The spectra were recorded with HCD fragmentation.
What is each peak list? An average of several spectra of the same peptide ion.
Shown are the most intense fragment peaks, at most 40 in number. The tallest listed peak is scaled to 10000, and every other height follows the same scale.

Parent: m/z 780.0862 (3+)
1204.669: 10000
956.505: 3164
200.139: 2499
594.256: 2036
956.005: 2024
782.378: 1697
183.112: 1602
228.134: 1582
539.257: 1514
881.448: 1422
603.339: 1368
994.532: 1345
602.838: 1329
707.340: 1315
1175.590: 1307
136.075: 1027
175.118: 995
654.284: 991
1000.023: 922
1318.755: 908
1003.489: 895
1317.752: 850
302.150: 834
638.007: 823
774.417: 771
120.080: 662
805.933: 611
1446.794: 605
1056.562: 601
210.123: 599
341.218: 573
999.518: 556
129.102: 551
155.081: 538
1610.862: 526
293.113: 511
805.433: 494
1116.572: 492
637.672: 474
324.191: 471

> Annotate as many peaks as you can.
1204.669 -> y10; 956.505 -> y16 2+ isotope; 200.139 -> a2; 594.256 -> internal PGFYE; 956.005 -> y16 2+; 782.378 -> y6; 228.134 -> b2; 539.257 -> y4; 881.448 -> y7; 603.339 -> y10 2+ isotope; 994.532 -> y8; 602.838 -> y10 2+; 707.340 -> internal PGFYEI; 136.075 -> Imm-Y; 175.118 -> y1; 654.284 -> y5; 1000.023 -> y17 2+ isotope; 1318.755 -> y11 isotope; 1003.489 -> b9-H2O; 1317.752 -> y11; 302.150 -> internal PGF; 774.417 -> precursor-NH3 3+; 120.080 -> Imm-F; 805.933 -> y13 2+ isotope; 1446.794 -> y12; 210.123 -> b2-H2O; 341.218 -> b3; 999.518 -> y17 2+; 155.081 -> internal PG; 293.113 -> internal YE; 805.433 -> y13 2+; 1116.572 -> b10-H2O; 324.191 -> b3-NH3

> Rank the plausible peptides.
QVLSPGFYEIPILVKDSYNR (secure, 99%)

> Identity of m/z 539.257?
The peak at m/z 539.257 belongs to y4, i.e. the last 4 residues (SYNR), charge 1+.

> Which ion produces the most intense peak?
For m/z 1204.669, the assignment is y10: the last 10 residues (PILVKDSYNR), charge 1+.

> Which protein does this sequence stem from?
Desmoglein-4 (DSG4, Q86SJ6), residues 555 to 574.